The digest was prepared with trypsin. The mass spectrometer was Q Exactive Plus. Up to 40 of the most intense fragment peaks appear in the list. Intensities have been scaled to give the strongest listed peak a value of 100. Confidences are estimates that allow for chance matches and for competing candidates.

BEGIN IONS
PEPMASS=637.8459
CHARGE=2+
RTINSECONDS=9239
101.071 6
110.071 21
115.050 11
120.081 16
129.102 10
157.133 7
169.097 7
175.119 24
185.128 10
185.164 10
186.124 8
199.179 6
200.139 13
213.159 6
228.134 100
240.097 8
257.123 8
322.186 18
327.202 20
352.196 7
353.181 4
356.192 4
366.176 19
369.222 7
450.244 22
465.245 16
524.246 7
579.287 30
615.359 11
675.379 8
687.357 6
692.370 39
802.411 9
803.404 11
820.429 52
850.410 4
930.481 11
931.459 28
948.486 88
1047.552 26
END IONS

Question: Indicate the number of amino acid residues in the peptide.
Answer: 10 residues long.

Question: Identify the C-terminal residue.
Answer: Arginine, written R.

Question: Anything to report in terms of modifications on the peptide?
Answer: Yep: carbamylation on the N-terminus.

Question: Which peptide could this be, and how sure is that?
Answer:
#1 [Carbamyl]-ALVQQLEQFR (0.90)

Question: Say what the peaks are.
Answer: [(101.07, "Imm-Q"), (115.05, "b1"), (120.08, "Imm-F"), (175.12, "y1"), (185.16, "int(LV-28)"), (200.14, "a2"), (213.16, "int(LV)"), (228.13, "b2"), (257.12, "int(QQ)"), (322.19, "y2"), (327.20, "b3"), (356.19, "int(VQQ)"), (450.24, "y3"), (579.29, "y4"), (692.37, "y5"), (802.41, "y6-18"), (803.40, "y6-17"), (820.43, "y6"), (930.48, "y7-18"), (931.46, "y7-17"), (948.49, "y7"), (1047.55, "y8")]

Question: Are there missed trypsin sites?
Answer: The peptide contains none.

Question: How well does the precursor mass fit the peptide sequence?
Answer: From the calculated m/z, 637.8462, an error of -0.5 ppm follows.

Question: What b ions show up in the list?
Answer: b1, b2 and b3.

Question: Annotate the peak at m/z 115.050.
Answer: m/z 115.050 is labelled b1, which refers to the first residue (A), charge 1+.